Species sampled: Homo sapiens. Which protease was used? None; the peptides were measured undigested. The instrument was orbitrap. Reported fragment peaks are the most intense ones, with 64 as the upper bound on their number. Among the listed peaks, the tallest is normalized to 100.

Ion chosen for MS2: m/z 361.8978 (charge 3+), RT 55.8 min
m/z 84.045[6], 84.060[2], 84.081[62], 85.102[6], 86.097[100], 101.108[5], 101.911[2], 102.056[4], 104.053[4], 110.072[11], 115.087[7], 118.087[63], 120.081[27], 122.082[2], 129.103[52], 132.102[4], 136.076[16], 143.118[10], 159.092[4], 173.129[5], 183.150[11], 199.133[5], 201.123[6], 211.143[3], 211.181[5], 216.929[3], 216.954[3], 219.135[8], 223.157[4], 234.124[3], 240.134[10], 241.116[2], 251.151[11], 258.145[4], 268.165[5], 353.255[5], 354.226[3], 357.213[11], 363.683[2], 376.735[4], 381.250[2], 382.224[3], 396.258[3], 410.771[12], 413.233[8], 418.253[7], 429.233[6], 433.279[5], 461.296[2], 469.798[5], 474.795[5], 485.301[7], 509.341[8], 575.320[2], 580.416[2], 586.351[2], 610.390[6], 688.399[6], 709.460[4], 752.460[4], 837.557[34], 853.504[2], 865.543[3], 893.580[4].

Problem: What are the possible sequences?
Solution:
- KEVKPLGLTV, 0.99

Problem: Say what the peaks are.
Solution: 84.045 is immonium E-H2O | 84.081 is immonium K-NH3 | 86.097 is immonium L/I | 101.108 is a1+ | 102.056 is immonium E | 118.087 is y1+ | 201.123 is y2-H2O+ | 219.135 is y2+ | 240.134 is b2-H2O+ | 241.116 is b2-NH3+ | 258.145 is b2+ | 268.165 is PLG internal | 357.213 is b3+ | 376.735 is b7++ | 381.250 is PLGL internal | 396.258 is KPLG internal | 433.279 is b8++ | 474.795 is b9-H2O++ | 485.301 is b4+ | 709.460 is y7-H2O+ | 752.460 is b7+ | 837.557 is a8+ | 865.543 is b8+

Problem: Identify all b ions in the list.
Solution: b2, b3, b4, b7 and b8.

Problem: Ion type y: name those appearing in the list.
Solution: y1 and y2.